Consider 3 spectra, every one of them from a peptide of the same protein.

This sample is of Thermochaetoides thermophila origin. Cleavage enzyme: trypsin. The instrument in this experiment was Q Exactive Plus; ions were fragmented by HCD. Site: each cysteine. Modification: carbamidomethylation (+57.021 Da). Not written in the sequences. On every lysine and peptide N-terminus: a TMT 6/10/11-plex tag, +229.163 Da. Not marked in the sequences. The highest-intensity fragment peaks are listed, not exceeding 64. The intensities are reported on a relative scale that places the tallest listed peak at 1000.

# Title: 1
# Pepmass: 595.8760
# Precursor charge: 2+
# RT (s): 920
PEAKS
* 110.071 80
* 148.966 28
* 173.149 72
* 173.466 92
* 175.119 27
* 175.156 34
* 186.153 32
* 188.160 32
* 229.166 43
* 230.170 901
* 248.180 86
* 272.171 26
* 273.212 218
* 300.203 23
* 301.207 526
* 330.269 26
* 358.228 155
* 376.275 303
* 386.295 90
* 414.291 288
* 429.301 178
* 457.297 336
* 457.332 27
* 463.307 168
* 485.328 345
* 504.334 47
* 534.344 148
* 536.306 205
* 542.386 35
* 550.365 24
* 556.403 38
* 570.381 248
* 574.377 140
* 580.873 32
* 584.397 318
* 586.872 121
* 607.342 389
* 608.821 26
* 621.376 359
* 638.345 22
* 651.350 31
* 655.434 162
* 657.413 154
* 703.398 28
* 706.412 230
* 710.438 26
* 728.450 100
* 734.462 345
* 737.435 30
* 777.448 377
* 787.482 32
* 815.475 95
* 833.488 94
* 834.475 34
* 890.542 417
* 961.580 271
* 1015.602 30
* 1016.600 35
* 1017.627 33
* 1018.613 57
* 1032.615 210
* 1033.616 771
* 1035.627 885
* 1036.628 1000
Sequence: AGVLSASK (confidence 99%)
Matched peaks:
230.170: whole tag
273.212: a1
301.207: b1
358.228: b2
376.275: y1
429.301: a3
457.297: b3
463.307: y2
534.344: y3
542.386: a4
570.381: b4
586.872: precursor-18(2+)
621.376: y4
657.413: b5
710.438: b6-18
728.450: b6
734.462: y5
787.482: a7
815.475: b7
890.542: y7

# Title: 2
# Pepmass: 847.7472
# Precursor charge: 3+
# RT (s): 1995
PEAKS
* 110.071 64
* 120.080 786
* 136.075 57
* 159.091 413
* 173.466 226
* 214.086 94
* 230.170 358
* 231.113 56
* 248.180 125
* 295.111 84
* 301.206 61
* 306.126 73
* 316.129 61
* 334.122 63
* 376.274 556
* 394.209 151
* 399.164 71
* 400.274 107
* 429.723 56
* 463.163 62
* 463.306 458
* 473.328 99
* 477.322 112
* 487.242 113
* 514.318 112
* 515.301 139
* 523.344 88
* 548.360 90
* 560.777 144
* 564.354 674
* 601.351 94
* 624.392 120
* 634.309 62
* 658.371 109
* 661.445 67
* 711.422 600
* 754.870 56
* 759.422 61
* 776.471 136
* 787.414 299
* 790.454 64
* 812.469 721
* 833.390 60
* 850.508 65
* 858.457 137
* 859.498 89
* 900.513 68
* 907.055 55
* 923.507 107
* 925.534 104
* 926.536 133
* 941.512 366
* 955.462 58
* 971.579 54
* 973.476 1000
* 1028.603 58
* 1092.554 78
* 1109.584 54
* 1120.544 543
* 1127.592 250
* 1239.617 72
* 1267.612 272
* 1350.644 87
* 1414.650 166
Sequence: AVNSGEADFFM(+15.99)WETFTSK (confidence 99%)
Matched peaks:
120.080: imm F
159.091: imm W
230.170: whole tag
295.111: FM(+15.99) internal
301.206: b1
306.126: M(+15.99)W-28 internal
316.129: WE internal
334.122: M(+15.99)W internal
376.274: y1
400.274: b2
463.163: M(+15.99)WE internal
463.306: y2
514.318: b3
564.354: y3
601.351: b4
658.371: b5
711.422: y4
759.422: a6
787.414: b6
812.469: y5
833.390: y11-18(2+)
858.457: b7
923.507: y6-18
941.512: y6
955.462: b8-18
973.476: b8
1092.554: a9
1109.584: y7-18
1120.544: b9
1127.592: y7
1239.617: a10
1267.612: b10
1350.644: b11-64
1414.650: b11

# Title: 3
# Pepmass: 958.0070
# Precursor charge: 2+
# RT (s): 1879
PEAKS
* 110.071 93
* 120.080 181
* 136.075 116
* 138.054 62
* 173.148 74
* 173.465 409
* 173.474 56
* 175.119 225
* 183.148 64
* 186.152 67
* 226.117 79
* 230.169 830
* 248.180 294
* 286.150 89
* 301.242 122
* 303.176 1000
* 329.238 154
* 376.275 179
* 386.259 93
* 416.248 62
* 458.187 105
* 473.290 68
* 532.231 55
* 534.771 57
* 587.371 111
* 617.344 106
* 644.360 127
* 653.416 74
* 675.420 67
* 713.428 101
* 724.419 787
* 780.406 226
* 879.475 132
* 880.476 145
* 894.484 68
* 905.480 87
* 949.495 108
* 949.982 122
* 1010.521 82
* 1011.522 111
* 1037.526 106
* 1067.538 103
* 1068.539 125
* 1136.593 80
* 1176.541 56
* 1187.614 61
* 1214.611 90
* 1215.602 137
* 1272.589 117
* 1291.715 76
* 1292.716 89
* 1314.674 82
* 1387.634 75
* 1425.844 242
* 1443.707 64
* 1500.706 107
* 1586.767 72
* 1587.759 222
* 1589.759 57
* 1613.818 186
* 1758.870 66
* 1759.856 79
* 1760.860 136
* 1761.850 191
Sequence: VGSGSYVMGFVLADQR (confidence 90%)
Matched peaks:
120.080: imm F
136.075: imm Y
175.119: y1
230.169: whole tag
286.150: y2-17
301.242: a1
303.176: y2
329.238: b1
386.259: b2
473.290: b3
617.344: b5
780.406: b6
879.475: b7
880.476: b7 M+1
905.480: y8
949.495: precursor-17(2+)
1010.521: b8
1067.538: b9
1068.539: b9 M+1
1214.611: b10
1586.767: y15

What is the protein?
Ca3427-like PBP 2 domain-containing protein (CTHT_0050400, G0SD13, Chaetomium thermophilum).

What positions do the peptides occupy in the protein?
VGSGSYVMGFVLADQR (118-133), AVNSGEADFFMWETFTSK (160-177), AGVLSASK (283-290).

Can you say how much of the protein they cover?
42 of 302 residues; coverage 14%.